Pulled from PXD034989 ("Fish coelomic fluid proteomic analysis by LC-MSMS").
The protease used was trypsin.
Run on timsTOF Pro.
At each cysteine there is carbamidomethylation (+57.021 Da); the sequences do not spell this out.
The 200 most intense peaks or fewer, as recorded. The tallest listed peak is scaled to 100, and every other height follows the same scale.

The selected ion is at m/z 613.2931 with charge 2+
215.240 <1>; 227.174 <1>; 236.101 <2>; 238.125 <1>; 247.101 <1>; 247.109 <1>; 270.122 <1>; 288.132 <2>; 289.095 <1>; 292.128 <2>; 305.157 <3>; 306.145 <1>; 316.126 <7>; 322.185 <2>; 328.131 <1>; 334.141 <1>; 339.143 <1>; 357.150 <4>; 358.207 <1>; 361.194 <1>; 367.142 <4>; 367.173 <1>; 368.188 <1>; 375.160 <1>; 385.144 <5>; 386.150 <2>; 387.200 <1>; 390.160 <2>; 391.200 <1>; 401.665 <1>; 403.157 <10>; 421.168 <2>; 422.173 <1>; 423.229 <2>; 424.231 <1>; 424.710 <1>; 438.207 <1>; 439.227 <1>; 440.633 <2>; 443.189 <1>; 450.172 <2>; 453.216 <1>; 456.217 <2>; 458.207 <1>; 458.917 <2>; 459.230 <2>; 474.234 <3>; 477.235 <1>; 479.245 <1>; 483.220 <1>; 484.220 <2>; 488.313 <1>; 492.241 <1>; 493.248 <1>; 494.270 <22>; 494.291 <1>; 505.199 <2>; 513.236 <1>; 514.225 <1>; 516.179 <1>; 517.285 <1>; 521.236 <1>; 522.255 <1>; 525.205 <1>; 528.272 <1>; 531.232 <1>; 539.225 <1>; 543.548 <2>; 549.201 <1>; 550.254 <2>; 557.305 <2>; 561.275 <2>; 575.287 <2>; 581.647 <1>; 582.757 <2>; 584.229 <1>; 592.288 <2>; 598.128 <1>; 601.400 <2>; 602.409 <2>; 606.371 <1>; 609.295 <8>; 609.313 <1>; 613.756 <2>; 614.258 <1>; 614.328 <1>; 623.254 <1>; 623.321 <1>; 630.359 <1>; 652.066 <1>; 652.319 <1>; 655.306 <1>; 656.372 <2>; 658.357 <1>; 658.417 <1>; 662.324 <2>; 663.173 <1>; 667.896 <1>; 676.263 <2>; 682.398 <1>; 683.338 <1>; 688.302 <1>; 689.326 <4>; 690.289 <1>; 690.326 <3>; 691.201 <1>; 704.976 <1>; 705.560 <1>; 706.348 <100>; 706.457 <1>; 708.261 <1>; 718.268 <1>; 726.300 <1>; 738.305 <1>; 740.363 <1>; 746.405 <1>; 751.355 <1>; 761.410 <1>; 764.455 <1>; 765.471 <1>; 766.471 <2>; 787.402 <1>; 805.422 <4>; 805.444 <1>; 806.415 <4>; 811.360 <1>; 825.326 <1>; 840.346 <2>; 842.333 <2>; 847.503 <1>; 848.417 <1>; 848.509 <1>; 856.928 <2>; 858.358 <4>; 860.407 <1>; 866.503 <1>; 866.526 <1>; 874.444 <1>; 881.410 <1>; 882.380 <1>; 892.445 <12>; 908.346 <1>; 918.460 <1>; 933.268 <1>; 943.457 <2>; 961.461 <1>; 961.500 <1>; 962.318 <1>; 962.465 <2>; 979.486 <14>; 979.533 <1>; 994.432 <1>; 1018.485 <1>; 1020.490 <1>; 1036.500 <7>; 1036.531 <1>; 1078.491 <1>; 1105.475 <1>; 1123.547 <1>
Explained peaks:
y9	805.422
y10	892.445
b3	334.141
b4	421.168
b7	706.348
b11	994.432
y8-NH3	689.326
y9-H2O	787.402
y10-H2O	874.444
y10-NH3++	438.207
b4-H2O	403.157
a3	306.145
b4 isotope	422.173
y8-NH3 isotope	690.326
First choice: VSM(+15.99)SVVSGSSGGR
Certainty: very likely
PTMs: oxidation on M3
Mass error: -4.2 ppm
Backbone bonds with an ion: 4 of 12
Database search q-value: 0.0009
Precursor neutral mass: 1224.572 Da
Stretches of unproven order: V1-M3, V5-S7, G8-G11, G12-R13